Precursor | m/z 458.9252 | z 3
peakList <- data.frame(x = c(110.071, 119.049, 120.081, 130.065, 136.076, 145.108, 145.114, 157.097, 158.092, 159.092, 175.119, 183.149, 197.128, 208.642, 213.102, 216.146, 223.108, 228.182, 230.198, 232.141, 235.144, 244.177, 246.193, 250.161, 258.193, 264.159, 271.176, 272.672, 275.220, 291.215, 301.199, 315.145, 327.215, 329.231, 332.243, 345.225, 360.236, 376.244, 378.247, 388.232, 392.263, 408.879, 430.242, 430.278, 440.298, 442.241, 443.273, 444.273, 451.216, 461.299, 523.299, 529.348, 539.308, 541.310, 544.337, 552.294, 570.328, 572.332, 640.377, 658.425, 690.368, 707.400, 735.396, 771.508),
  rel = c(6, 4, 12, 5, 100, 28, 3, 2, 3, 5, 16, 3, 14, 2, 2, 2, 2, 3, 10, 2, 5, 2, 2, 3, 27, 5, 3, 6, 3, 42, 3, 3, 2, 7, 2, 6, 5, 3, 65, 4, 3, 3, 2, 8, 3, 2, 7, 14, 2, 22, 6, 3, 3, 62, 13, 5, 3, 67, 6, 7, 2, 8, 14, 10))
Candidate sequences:
  (+144.10)-IWQYVYSK(+144.10)	99%
Mods: an iTRAQ 4-plex tag on the N-terminus and an iTRAQ 4-plex tag on K8; Precursor error: -3.6 ppm; Backbone bonds with an ion: 7 of 7
Marked peaks: 136.076: imm Y; 145.108: cleaved tag; 159.092: imm W; 230.198: a1; 258.193: b1; 291.215: y1; 315.145: internal WQ; 360.236: y2-H2O; 378.247: y2; 444.273: b2; 523.299: y3-H2O; 541.310: y3; 544.337: a3; 572.332: b3; 640.377: y4; 707.400: a4; 735.396: b4

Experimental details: The sample material stems from Mus musculus. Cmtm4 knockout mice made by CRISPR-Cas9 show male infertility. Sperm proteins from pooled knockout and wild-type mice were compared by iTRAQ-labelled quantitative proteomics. Conditions of this sample: material: sperm; itraq mix: Cmtm4 knockout and wild type. The peptides result from digestion with trypsin. Instrument = Q Exactive.